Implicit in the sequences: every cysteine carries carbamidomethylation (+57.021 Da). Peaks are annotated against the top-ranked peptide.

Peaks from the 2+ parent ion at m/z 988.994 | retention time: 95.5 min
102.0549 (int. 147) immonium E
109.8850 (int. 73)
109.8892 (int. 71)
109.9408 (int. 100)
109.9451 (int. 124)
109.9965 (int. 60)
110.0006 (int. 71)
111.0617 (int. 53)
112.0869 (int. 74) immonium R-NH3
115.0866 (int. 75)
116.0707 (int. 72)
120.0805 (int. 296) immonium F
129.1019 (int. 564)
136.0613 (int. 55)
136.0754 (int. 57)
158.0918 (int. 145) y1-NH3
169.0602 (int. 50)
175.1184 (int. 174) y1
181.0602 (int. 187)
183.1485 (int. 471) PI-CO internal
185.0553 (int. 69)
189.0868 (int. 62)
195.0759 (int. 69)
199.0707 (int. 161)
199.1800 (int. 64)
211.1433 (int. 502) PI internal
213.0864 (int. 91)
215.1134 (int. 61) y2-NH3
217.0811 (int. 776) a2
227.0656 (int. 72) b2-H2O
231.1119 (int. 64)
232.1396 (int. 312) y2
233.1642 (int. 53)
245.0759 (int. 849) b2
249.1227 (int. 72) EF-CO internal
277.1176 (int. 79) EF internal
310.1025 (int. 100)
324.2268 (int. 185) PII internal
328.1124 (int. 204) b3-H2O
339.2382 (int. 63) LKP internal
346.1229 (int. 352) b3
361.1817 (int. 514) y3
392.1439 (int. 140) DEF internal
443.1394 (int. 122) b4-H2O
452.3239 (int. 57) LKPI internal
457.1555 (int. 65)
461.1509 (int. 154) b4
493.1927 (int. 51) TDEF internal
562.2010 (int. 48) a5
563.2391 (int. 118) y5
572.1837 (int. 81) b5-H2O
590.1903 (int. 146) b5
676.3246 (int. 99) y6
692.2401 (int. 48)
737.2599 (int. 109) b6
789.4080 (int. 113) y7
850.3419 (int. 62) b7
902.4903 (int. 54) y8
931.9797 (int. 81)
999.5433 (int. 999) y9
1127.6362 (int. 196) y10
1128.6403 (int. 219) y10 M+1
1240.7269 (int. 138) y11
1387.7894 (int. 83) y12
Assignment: DETDEFLKPIILSDEGR, 99%
Mods: none
Calculated monoisotopic mass: 1975.9739 Da
Intensity explained: 77%
Cleavages seen: 14 of 16
Observed mass: 1975.973 Da
Order not fixed by the main ion series: D1-E2, S13-D14

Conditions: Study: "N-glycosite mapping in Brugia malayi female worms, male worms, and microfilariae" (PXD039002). The sample was prepared from Brugia malayi. Sample conditions: material: microfilariae; time: microfilariae; treatment: PNGase F deglycosylation in 18O water; extract: total tryptic peptides (no enrichment). Cleaved with trypsin. Recorded with HCD fragmentation (instrument: Q Exactive).